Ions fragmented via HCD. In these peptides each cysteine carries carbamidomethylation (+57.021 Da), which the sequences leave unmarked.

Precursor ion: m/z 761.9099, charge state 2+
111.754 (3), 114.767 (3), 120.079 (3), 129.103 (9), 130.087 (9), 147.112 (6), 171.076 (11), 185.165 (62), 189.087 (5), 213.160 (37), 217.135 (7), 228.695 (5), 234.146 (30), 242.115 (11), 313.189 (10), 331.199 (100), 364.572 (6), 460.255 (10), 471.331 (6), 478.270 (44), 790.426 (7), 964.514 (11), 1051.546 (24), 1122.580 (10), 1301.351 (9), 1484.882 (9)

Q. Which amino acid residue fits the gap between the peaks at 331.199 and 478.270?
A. That is a gap of 147.071, so it matches phenylalanine (F) (residue mass 147.068).

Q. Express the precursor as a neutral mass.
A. Using (m/z − 1.00728) × 2, the mass is 1521.805 Da.

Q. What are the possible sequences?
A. LVSTASGTQTVFPSK
Chance of being right: 99%

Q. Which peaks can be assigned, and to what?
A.
ion	m/z
y1 +K	147.112
y2 +S	234.146
y3 +P	331.199
y4 +F	478.270
y9	964.514
y10 +S	1051.546
y11 +A	1122.580
b2 +LV	213.160
y1-H2O	129.103
y1-NH3	130.087
y3-H2O	313.189
y4-H2O	460.255
a2	185.165
int. ST-H2O	171.076
int. ST	189.087
imm(F)	120.079

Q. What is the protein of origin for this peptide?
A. E3 ubiquitin-protein ligase SH3RF2 (SH3RF2, Q8TEC5), residues 715 to 729.

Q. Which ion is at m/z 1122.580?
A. That's y11 at m/z 1122.580, in other words the last 11 residues (ASGTQTVFPSK), charge 1+.

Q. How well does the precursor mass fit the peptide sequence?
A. Calculation gives m/z 761.9092, hence an error of +0.9 ppm.

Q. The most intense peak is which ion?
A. The peak at m/z 331.199 comes from y3, that is, the last 3 residues (PSK), charge 1+.